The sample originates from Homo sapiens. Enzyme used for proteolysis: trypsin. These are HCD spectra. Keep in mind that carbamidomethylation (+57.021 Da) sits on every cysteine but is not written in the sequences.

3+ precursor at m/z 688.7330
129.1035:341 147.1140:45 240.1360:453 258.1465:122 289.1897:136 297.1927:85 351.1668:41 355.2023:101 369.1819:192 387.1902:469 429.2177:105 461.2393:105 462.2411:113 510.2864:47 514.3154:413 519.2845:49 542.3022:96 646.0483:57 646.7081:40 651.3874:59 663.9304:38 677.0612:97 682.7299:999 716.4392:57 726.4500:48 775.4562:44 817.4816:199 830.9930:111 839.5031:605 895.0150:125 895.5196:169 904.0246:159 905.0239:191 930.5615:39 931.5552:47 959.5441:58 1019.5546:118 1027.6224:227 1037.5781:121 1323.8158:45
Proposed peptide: EKEPEKPAKPLTAEKLQK 99%
Chemical formula: C92H158N24O29; Explained intensity: 83%; Bonds covered: 10 of 17; From protein: Stromal membrane-associated protein 1 (SMAP1, Q8IYB5); Organism: Homo sapiens; Neutral mass: 2063.177 Da
Fragment matches: 129.1035 y(1)-H2O+, 147.1140 y(1)+, 240.1360 b(2)-H2O+, 258.1465 b(2)+, 297.1927 int KPA, 355.2023 int KEP, 369.1819 b(3)-H2O+, 387.1902 b(3)+, 510.2864 b(9)-H2O++, 514.3154 y(9)++, 519.2845 b(9)++, 651.3874 int PEKPAK, 682.7299 prec-H2O+++, 716.4392 y(6)+, 726.4500 y(13)++, 817.4816 y(7)+, 830.9930 y(15)-NH3++, 839.5031 y(15)++, 895.0150 y(16)-H2O++, 895.5196 b(16)++, 904.0246 y(16)++, 930.5615 y(8)+, 959.5441 b(17)++, 1019.5546 b(9)-H2O+, 1027.6224 y(9)+, 1037.5781 b(9)+, 1323.8158 y(12)+